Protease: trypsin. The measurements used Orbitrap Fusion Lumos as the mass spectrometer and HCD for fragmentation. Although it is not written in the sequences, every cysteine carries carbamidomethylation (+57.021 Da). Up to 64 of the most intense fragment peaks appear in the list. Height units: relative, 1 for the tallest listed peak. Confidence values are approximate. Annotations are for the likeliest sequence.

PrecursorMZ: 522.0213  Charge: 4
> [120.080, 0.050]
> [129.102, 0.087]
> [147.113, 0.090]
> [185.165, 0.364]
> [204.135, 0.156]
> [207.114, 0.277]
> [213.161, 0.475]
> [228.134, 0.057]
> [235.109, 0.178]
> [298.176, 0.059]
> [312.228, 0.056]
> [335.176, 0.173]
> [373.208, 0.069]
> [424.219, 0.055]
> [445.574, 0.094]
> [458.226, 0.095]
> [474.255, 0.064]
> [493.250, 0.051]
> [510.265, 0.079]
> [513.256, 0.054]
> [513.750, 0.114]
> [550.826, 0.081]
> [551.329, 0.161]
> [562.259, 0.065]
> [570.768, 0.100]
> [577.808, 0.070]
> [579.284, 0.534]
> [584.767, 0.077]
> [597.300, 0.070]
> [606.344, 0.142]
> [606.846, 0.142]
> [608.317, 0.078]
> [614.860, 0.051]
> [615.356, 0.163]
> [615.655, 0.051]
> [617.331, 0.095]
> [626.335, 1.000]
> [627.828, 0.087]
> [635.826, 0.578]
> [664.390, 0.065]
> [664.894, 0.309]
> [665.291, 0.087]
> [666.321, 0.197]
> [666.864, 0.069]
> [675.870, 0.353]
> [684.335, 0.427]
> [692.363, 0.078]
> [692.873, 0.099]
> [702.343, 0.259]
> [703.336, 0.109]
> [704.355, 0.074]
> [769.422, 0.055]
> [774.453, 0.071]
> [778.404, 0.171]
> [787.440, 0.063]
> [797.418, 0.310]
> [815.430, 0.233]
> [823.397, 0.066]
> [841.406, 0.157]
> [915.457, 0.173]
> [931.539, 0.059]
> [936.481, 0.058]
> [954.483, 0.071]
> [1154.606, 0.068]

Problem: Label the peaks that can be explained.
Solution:
- y1 +K, 147.113
- y2 +G, 204.135
- y3 +M, 335.176
- y7, 778.404
- y8 +H, 915.457
- y10(2+) +NQ, 579.284
- y11(2+) +L, 635.826
- y11(3+), 424.219
- y12(2+) +L, 692.363
- b6, 702.343
- b7 +L, 815.430
- b12(3+), 474.255
- y1-18, 129.102
- y9-17(2+), 513.750
- y10-17(2+), 570.768
- b4-18, 510.265
- b5-18, 597.300
- b6-18, 684.335
- b7-18, 797.418
- internal LNQH, 493.250

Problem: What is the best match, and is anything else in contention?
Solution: ELRESSLLNQHICAVMGK (near certain, 99%)